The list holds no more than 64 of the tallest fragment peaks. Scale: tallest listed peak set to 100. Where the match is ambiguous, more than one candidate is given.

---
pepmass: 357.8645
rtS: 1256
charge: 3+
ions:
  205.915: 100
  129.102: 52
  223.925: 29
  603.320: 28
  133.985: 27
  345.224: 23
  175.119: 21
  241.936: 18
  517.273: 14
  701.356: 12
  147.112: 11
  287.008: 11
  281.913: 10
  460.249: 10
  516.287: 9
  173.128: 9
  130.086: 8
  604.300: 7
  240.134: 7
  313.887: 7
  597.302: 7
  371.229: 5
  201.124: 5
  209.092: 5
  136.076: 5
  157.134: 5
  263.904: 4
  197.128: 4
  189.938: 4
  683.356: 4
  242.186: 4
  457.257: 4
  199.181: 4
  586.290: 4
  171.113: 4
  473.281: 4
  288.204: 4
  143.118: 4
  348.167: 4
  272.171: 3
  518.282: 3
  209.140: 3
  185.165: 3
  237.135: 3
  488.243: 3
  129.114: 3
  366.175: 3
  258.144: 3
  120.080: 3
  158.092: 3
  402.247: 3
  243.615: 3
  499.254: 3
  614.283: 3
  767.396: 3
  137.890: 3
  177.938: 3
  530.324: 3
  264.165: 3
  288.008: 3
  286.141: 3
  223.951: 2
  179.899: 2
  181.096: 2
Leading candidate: LKEPSGDGIR [firm, 99%]
Modified residues: none
Formula: C45H78N14O16
Calculated monoisotopic mass: 1070.5720 Da
Cleavages seen: 8 of 9
Protein match: Biotin carboxylase (lpg1829, Q5ZUG9)
Protein positions: 381-390
Protein's organism: Legionella pneumophila
Specificity: one end was not made by the enzyme
Marked peaks: imm R 129.11, y1-NH3 158.09, y1 175.12, b2 242.19, internal DGI 286.14, y2 288.20, y3 345.22, b3 371.23, y4 460.25, y5 517.27, y6-H2O 586.29, y6 604.30, y7 701.36

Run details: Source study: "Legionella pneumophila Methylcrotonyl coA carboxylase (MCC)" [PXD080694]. The study covers Legionella pneumophila subsp. pneumophila and Legionella pneumophila subsp. pneumophila str. Philadelphia 1. Conditions of this sample: strain: Philadelphia 1 (ATCC 33152); extract: StrepXT affinity purification, SDS-PAGE gel band. The peptides result from digestion with trypsin. The measurements were made on Orbitrap Exploris 240.